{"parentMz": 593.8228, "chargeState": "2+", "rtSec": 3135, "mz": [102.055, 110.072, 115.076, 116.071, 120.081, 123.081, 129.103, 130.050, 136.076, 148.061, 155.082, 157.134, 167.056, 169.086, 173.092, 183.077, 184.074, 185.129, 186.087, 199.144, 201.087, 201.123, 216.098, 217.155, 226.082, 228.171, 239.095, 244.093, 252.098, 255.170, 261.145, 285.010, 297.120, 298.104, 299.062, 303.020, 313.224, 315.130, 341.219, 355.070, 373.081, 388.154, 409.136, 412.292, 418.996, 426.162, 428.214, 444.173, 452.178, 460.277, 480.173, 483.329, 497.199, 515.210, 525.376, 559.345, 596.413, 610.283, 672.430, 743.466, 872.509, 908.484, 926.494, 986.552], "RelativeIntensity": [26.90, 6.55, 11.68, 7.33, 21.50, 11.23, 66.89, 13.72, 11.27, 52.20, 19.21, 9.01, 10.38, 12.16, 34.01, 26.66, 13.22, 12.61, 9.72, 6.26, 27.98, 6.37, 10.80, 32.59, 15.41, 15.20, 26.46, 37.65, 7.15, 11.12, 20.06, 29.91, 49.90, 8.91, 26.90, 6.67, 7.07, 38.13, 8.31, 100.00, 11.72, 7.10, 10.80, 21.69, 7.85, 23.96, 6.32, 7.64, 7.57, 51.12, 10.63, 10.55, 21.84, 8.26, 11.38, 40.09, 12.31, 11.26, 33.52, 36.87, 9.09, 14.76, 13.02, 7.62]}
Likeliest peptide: EANEALVKALE 0.99
Modifications: none; Chemical formula: C51H87N13O19; Calculated mass: 1185.6241 Da; Share of listed intensity explained: 57%; Bonds covered: 8 of 10; Neutral mass: 1185.631 Da; Residues whose order the peaks leave open: E1-A2, K8-A9
Peak labels:
148.061,y1
460.277,y4
297.120,b3-H2O
559.345,y5
315.130,b3
244.093,int NE
743.466,y7
173.092,a2
672.430,y6
201.087,b2
102.055,a1
183.077,b2-H2O
426.162,b4-H2O
497.199,b5-H2O
412.292,int ALVK
261.145,y2
226.082,int NE-H2O
228.171,int VK
908.484,b9-H2O
130.050,y1-H2O
926.494,b9
185.129,int AL
610.283,b6-H2O
216.098,int NE-CO
186.087,int AN
872.509,y8
157.134,int AL-CO
298.104,b3-NH3
515.210,b5
444.173,b4
986.552,y9
313.224,int KAL
428.214,int NEAL

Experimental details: Derived from Mus musculus. Peptidome map of seven metabolically active mouse tissues (liver, muscle, ileum, brain, pancreas, epididymal and subcutaneous fat) from four diabetes-research mouse groups: leptin receptor-deficient db/db versus db/+ on C57BL/KS, and C57BL/6J on low-fat versus high-fat diet, with 12 animals per group. The data were used to train a machine learning model that ranks candidate bioactive peptides, some of which were then tested for function. Sample conditions: material: brain; strain: C57BL/KS; genotype: Lepr db/+; health: lean control; time: age 15 weeks. These peptides were analyzed without prior protease digestion. Fragmentation was carried out by HCD.